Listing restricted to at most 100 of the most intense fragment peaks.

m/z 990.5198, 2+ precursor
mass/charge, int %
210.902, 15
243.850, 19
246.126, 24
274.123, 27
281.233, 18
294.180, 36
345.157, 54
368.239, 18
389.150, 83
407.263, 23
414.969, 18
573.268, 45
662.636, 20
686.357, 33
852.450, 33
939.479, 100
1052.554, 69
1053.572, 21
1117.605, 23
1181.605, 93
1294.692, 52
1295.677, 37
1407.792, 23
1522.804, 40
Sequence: ALC[Carbamidomethyl]LDLLELSTTNEIFK (confidence 0.99)
Formula: C88H146N20O29S
Monoisotopic mass: 1979.0285 Da
Explained intensity: 80%
Bonds covered: 10 of 16
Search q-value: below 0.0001
From protein: Utrophin (UTRN, P46939)
Location: 2875-2891
Measured neutral mass: 1979.025 Da
Order not shown by the fragments: A1-C3, T11-E14, F16-K17
Peak assignments: {"y8": 939.479, "y10": 1181.605, "C[Carbamidomethyl]LD internal": 389.150, "y9": 1052.554, "b3": 345.157, "y11": 1294.692, "b5": 573.268, "y13": 1522.804, "y2": 294.180, "y7": 852.450, "b6": 686.357, "LC[Carbamidomethyl] internal": 274.123, "LC[Carbamidomethyl]-CO internal": 246.126, "y12": 1407.792, "y3": 407.263}

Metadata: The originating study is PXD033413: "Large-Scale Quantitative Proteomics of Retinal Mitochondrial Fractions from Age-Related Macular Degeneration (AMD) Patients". organism=Homo sapiens. The proteins were cleaved with trypsin. The mass spectrometer used for acquisition was Orbitrap Fusion Lumos.